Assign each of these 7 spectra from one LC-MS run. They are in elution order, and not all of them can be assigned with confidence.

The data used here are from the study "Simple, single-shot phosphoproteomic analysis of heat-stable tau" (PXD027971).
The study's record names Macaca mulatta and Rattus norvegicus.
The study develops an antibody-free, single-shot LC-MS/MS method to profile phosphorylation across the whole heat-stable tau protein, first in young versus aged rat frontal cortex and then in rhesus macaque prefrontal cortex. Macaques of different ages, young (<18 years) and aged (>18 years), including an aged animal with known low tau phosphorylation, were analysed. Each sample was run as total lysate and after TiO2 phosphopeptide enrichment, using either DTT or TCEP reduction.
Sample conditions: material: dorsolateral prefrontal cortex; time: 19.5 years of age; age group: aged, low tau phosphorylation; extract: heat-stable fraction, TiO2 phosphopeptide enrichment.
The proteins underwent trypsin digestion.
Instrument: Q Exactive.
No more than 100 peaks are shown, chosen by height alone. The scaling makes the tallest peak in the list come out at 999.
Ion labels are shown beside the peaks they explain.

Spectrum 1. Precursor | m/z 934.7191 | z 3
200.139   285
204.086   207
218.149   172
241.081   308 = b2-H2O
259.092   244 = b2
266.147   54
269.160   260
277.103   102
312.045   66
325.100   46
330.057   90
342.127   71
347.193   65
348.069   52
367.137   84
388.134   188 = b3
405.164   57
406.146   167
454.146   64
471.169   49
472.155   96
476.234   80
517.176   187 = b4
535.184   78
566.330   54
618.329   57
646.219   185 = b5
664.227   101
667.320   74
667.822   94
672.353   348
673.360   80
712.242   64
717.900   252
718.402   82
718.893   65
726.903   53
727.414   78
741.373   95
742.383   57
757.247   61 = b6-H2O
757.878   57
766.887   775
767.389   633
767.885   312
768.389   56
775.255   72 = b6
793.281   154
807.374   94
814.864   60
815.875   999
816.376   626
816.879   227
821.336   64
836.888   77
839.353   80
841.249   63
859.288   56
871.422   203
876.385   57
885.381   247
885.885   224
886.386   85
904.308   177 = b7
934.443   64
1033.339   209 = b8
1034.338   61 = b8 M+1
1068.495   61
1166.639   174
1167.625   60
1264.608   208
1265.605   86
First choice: EEEEEEEEEDEEQRFKEEFQR (strong)
Mass error: -2.5 ppm
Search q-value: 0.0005
Source protein: Family with sequence similarity 193, member A (Fam193a, D3ZIG8)
Organism: Rattus norvegicus
Residues the ladder does not order: E9-R21

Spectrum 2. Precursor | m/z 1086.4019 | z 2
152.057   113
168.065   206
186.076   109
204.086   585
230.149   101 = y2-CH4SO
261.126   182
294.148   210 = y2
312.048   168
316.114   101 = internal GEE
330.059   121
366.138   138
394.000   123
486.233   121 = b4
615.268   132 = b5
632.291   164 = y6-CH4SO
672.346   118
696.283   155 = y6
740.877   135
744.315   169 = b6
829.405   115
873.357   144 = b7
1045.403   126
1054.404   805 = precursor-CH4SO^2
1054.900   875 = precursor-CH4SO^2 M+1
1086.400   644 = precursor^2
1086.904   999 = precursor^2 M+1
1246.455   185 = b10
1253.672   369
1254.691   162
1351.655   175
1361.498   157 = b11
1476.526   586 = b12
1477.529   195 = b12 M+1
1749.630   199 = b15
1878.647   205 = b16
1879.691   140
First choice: RAEEEEEEEDDDSGEEM(ox)K (very strong)
Mass error: -3.5 ppm
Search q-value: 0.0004
Residues the ladder does not order: R1-E4, E8-D10, S13-E15, M17-K18

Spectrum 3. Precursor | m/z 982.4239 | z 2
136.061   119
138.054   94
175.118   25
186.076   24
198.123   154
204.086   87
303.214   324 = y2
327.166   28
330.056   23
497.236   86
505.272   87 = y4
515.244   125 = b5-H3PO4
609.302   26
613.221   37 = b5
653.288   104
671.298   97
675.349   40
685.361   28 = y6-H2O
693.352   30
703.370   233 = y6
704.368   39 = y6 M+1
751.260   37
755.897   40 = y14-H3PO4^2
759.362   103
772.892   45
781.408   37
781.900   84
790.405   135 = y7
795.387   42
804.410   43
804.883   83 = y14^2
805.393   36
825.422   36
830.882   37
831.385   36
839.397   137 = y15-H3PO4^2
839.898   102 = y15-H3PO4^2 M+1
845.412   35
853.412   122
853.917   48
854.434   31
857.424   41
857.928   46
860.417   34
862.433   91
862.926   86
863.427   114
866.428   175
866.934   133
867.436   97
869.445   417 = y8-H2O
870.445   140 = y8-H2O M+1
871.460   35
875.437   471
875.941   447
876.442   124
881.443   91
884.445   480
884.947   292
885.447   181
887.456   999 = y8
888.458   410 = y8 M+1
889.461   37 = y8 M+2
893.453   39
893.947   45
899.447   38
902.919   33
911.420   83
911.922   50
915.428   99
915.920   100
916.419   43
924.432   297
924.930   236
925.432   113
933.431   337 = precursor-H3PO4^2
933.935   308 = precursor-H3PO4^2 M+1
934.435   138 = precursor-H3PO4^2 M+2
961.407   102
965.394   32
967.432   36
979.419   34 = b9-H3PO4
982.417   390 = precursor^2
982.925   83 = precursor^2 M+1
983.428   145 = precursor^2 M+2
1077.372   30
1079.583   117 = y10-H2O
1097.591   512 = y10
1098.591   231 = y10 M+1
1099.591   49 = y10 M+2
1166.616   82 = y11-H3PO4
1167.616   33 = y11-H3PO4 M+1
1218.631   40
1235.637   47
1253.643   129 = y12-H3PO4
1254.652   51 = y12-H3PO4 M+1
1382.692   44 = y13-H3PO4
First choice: TSS(ph)KESS(ph)PIPSPTSDRK (moderate); T(ph)SSKESS(ph)PIPSPTSDRK (very weak)
Positional isomers that this scan does not fully resolve.

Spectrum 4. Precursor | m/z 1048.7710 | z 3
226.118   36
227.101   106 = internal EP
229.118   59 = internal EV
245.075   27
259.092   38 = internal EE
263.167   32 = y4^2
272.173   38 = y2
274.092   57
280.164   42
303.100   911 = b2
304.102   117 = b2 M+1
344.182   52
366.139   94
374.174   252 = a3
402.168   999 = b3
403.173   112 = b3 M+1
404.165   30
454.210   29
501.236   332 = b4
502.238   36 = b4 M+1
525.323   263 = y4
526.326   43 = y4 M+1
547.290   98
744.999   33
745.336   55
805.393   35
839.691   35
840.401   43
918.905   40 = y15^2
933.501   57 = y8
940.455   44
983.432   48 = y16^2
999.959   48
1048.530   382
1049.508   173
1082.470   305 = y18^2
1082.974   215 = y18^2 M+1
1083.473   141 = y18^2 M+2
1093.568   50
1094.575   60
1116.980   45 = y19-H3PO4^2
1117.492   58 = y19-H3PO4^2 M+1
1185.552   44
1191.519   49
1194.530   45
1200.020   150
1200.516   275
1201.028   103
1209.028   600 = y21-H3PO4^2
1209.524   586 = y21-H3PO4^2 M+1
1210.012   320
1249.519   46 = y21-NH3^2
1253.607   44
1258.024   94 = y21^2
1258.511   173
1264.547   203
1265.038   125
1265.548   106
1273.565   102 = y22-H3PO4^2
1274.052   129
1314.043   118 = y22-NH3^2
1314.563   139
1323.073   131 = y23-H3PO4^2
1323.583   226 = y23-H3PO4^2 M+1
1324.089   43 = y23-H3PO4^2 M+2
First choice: (ac)-MEVVEPSS(ph)PTEEEEEEEEHAAEPRPR (strong)
Mass error: -0.1 ppm
Residues the ladder does not order: M1-E2, P6-S8, P9-T10, H19-E22, P23-R24, P25-R26

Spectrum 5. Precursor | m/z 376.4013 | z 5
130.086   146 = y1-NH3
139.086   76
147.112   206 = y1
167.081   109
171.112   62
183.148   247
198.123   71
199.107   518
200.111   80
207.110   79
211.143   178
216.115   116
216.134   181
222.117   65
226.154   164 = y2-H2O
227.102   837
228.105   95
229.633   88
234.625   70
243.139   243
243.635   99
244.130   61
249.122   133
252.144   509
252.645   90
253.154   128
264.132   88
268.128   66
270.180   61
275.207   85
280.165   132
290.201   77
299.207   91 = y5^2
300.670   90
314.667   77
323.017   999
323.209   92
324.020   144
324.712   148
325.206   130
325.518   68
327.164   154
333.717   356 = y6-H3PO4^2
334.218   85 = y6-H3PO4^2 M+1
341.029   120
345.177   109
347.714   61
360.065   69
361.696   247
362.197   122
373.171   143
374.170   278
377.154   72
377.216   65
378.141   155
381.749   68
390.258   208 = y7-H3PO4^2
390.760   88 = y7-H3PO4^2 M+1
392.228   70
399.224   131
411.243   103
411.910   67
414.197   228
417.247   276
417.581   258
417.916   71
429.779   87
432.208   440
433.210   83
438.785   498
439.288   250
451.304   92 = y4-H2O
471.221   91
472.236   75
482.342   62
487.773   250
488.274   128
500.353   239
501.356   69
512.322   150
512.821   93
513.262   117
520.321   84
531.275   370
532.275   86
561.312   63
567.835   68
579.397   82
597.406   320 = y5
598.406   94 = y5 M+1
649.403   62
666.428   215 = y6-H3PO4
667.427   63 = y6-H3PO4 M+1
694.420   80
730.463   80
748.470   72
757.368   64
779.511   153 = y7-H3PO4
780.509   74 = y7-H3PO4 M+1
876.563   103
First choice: ELTSIC(cam)SPIIS(ph)KPKPK (moderate); ELTSIC(cam)SIPIS(ph)KPKPK (very weak)
These differ by one swap of neighbours.

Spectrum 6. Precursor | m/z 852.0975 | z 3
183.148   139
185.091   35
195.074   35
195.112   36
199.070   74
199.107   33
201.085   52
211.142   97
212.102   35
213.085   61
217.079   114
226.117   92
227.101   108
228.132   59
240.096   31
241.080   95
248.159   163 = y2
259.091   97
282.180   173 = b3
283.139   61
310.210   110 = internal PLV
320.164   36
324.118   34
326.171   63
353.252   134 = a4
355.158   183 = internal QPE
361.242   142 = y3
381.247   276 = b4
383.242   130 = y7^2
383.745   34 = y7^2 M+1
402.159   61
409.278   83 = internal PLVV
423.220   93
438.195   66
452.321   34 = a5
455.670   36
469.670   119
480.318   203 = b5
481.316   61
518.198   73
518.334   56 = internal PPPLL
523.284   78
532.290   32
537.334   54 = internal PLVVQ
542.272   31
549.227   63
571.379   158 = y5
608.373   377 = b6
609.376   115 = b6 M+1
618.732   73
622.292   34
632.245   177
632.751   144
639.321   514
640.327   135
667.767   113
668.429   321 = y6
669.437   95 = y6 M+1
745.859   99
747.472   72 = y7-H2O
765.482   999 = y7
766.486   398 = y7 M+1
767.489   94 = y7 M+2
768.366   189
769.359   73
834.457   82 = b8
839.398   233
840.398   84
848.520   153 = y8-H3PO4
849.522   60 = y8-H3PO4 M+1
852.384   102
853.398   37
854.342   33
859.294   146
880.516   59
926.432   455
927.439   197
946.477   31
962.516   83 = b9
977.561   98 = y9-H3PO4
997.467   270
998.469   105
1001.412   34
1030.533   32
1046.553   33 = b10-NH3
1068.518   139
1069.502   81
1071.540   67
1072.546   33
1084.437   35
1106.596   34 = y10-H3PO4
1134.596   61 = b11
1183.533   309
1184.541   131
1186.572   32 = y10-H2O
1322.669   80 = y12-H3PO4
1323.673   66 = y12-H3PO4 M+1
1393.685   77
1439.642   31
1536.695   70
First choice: APLVVQPEQTASEEET(ph)PPPLLTK (very strong)
Mass error: +3.6 ppm
Source protein: Apoptotic chromatin condensation inducer in the nucleus (ACIN1, A0A1D5QZ94)
Organism: Macaca mulatta
Residues the ladder does not order: A1-L3, P7-E8, T10-A11, S12-T16, P19-L20, T22-K23

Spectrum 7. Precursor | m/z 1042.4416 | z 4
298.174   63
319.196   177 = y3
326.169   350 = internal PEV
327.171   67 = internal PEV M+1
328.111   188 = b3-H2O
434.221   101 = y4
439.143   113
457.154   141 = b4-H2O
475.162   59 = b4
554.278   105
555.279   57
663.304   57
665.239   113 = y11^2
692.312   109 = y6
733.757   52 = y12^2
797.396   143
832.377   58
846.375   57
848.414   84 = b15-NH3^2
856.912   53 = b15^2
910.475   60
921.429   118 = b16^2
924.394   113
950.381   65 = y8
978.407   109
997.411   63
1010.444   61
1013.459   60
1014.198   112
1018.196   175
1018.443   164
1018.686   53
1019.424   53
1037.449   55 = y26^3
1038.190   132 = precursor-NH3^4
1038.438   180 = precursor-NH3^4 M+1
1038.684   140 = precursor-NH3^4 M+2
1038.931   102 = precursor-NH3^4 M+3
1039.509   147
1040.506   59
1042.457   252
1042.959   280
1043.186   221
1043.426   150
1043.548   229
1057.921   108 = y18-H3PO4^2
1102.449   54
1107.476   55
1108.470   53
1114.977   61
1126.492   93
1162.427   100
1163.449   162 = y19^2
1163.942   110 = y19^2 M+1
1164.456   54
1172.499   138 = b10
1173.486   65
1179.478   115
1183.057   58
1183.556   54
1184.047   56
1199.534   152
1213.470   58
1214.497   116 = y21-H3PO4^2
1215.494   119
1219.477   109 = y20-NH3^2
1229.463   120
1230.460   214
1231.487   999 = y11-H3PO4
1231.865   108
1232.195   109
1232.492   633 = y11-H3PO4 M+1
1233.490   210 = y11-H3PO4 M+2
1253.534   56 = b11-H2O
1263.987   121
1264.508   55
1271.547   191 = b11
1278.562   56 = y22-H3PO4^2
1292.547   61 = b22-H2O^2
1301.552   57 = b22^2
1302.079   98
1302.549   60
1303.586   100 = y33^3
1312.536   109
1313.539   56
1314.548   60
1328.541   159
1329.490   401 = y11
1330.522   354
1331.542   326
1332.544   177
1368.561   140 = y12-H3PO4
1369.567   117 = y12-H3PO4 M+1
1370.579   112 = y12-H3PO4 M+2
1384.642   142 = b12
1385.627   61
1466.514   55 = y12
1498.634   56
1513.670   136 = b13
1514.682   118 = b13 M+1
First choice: EESEPEVKEDVIEKAELEEMEEVHPS(ph)DEEEEDATK (very strong)
Mass error: -2.0 ppm
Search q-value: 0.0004
Residues the ladder does not order: S3-E4, P5-E9, K14-A15, L17-E22, P25-D27, A33-K35